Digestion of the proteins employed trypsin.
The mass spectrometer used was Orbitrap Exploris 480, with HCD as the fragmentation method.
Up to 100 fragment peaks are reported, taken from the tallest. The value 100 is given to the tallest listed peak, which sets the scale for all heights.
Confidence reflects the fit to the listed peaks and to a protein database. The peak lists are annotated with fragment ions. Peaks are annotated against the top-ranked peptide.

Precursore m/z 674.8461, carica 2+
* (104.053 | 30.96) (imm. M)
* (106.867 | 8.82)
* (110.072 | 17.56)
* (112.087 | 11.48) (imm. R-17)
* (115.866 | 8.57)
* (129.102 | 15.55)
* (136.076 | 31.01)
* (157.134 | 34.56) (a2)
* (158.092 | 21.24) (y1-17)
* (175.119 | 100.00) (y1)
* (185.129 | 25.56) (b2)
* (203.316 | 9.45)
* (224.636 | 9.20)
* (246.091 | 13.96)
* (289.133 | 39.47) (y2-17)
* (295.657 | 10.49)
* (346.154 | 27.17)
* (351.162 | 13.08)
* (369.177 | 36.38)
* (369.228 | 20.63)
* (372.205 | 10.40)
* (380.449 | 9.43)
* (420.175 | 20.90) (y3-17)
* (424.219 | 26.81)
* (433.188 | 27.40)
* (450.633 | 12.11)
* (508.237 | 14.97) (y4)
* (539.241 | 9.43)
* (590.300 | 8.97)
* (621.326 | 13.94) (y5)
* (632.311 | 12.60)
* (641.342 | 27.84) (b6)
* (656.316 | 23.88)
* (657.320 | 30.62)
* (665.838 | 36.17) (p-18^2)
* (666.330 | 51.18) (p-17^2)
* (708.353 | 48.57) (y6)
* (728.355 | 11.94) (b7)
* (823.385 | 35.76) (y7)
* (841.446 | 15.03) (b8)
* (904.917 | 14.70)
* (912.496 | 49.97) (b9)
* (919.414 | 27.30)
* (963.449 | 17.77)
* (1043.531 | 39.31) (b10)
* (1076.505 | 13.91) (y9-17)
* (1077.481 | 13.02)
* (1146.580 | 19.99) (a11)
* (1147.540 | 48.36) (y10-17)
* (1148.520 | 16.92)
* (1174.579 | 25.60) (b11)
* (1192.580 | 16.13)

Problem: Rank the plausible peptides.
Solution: ALANRDSLAMMR
Certainty: 0.99

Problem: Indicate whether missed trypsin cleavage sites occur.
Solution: Number missed: 1, directly after R5.

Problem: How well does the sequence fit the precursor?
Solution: The error is +1.9 ppm relative to the theoretical m/z of 674.8448.

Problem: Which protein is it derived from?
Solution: Uncharacterized protein (Amuc_1731, B2UMJ3), residues 425 to 436.